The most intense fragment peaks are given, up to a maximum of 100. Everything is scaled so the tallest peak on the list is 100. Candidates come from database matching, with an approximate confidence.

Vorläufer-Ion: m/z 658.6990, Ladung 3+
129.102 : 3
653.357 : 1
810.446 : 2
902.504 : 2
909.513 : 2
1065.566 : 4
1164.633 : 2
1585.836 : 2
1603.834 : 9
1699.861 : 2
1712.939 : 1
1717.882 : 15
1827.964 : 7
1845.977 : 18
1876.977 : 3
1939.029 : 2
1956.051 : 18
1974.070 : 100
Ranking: {"KKNPNEVVYNELRKDK": "secure"}
Elemental formula: C86H144N26O27
Theoretical neutral mass: 1973.0694 Da
Matched intensity: 87%
From protein: T-cell surface glycoprotein CD3 zeta chain (CD247, Q0VCU4)
Protein positions: 103-118
Protein's organism: Bos taurus
Precursor neutral mass: 1973.075 Da
Fragment annotation:
- 129.10: b(2)++
- 810.45: b(7)
- 902.50: y(7)
- 909.51: b(8)
- 1065.57: y(8)
- 1164.63: y(9)
- 1585.84: y(13)-H2O
- 1603.83: y(13)
- 1699.86: y(14)-H2O
- 1712.94: b(14)
- 1717.88: y(14)
- 1827.96: b(15)
- 1845.98: y(15)
- 1974.07: p

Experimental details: Organism of origin: Bos taurus. The peptides were not produced by a protease digestion step.